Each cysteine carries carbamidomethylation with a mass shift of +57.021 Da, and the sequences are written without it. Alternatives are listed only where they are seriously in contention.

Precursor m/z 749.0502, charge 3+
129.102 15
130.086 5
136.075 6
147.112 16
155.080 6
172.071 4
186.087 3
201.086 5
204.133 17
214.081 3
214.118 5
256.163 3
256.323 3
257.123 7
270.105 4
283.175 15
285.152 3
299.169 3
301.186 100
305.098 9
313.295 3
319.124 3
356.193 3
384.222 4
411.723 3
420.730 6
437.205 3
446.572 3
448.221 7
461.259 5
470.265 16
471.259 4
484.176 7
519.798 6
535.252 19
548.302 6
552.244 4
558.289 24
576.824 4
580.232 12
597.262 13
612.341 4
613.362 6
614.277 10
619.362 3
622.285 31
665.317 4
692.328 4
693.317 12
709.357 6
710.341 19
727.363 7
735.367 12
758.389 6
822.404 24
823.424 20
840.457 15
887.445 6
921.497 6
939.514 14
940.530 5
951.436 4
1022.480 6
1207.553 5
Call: NGSGNAIIIVVGGAAESLSSM[Oxidation]PGK
Assignment confidence: 0.99
Mods: oxidation on M21
Molecular formula: C94H161N27O34S
Calculated mass: 2244.1420 Da
Precursor mass error: -5.9 ppm
Matched intensity: 76%
Organism: Homo sapiens
Order not shown by the fragments: N1-G2, S3-I7, G12-A14
Identified fragments: y1 at 147.112, y2 at 204.133, y3 at 301.186, y4 at 448.221, y5 at 535.252, y6 at 622.285, y7 at 735.367, y8 at 822.404, y9 at 951.436, y10 at 1022.480, y13 at 1207.553, b2 at 172.071, b7 at 614.277, b8 at 727.363, b9 at 840.457, b10 at 939.514, y1-H2O at 129.102, y1-NH3 at 130.086, y3-H2O at 283.175, y4-CH4SO at 384.222, y6-CH4SO at 558.289, y9-CH4SO at 887.445, b6-NH3 at 484.176, b7-NH3 at 597.262, b8-H2O at 709.357, b8-NH3 at 710.341, b9-NH3 at 823.424, b10-H2O at 921.497, int PG at 155.080, int NA at 186.087, int AE at 201.086, int VGG at 214.118, int VVG at 256.163, int GGAA at 257.123, int VGGA at 285.152, int NAI at 299.169, int GNAI at 356.193

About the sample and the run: This sample is of Homo sapiens origin. Peptides were produced with trypsin as the protease. Fragmentation was done with HCD.